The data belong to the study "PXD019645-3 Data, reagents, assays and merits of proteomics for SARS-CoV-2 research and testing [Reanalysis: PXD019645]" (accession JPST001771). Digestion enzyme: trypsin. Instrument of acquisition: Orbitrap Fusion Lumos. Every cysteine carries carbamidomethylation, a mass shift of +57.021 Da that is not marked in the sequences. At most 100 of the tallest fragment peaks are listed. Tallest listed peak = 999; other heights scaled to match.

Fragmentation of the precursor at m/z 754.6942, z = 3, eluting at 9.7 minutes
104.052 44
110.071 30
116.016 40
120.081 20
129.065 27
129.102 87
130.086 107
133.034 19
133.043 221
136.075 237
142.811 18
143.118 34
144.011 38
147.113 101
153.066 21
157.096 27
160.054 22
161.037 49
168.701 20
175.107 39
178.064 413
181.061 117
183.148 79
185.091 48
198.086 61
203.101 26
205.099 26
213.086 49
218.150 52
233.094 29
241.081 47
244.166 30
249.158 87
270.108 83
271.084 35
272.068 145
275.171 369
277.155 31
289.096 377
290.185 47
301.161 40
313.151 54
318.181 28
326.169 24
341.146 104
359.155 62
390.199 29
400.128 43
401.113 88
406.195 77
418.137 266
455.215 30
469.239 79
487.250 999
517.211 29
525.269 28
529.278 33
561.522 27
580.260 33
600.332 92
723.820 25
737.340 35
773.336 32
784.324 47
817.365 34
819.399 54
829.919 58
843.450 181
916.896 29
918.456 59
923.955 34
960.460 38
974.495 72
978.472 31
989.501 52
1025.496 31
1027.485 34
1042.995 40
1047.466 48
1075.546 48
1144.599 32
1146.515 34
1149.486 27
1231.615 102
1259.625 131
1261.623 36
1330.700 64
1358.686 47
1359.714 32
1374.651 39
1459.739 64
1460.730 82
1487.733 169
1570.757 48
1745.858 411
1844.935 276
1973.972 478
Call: CQEVSGRPCITMGSVIPDGAK (secure)
Mods: only the fixed ones; Molecular formula: C92H156N28O32S3; Monoisotopic mass: 2261.0603 Da; Mass error: +0.2 ppm; Intensity explained: 62%; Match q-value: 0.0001; Neutral mass: 2261.061 Da
Peak annotations: 104.052 -> imm M, 129.065 -> internal GA, 129.102 -> y1-H2O+, 130.086 -> y1-NH3+, 133.043 -> a1+, 147.113 -> y1+, 185.091 -> internal PD-CO, 205.099 -> internal TM-CO, 213.086 -> internal PD, 218.150 -> y2+, 233.094 -> internal TM, 270.108 -> internal PDG, 271.084 -> b2-H2O+, 272.068 -> b2-NH3+, 275.171 -> y3+, 289.096 -> b2+, 301.161 -> internal SGR, 326.169 -> internal IPD, 341.146 -> internal PDGA, 390.199 -> y4+, 400.128 -> b3-H2O+, 401.113 -> b3-NH3+, 418.137 -> b3+, 469.239 -> y5-H2O+, 487.250 -> y5+, 517.211 -> b4+, 529.278 -> y11-H2O++, 600.332 -> y6+, 773.336 -> b14-H2O++, 817.365 -> b7+, 829.919 -> y16++, 843.450 -> y9+, 974.495 -> y10+, 978.472 -> y19-H2O++, 1042.995 -> y20-NH3++, 1075.546 -> y11+, 1745.858 -> y17+, 1844.935 -> y18+, 1973.972 -> y19+